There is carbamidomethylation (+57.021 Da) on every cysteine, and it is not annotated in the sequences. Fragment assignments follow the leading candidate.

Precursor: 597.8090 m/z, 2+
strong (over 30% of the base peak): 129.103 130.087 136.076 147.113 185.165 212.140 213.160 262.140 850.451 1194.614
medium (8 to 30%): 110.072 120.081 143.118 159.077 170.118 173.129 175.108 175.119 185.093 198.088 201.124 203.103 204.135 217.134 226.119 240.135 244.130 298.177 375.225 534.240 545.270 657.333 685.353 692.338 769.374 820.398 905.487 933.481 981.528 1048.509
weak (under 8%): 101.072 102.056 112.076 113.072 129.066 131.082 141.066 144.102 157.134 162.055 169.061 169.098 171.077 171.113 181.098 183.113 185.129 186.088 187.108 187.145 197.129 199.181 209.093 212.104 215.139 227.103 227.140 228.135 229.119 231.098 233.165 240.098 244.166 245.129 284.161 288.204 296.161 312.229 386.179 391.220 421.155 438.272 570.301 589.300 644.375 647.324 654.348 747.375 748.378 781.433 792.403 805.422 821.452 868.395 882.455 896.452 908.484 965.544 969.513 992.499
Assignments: {"129.10": "y1-18", "130.09": "y1-17", "136.08": "Imm-Y", "147.11": "y1", "244.13": "y2-18", "262.14": "y2", "375.23": "y3", "386.18": "b3", "570.30": "b5", "589.30": "p-17^2", "657.33": "b6", "792.40": "a7", "820.40": "b7", "905.49": "a8", "933.48": "b8", "965.54": "y8", "1048.51": "b9", "1194.61": "p"}
Top hit: NDRLASYLDK
ID confidence: 0.99
Molecular formula: C51H83N15O18
Calculated monoisotopic mass: 1193.6041 Da
Precursor error: -0.5 ppm
Share of listed intensity explained: 42%

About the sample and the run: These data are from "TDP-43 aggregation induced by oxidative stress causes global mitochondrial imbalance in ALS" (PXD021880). Biological source: Mus musculus. Digestion: trypsin. Data acquired on Q Exactive HF. These are deconvoluted peaks, so an ion of higher charge, the precursor included, can appear at its 1+ m/z.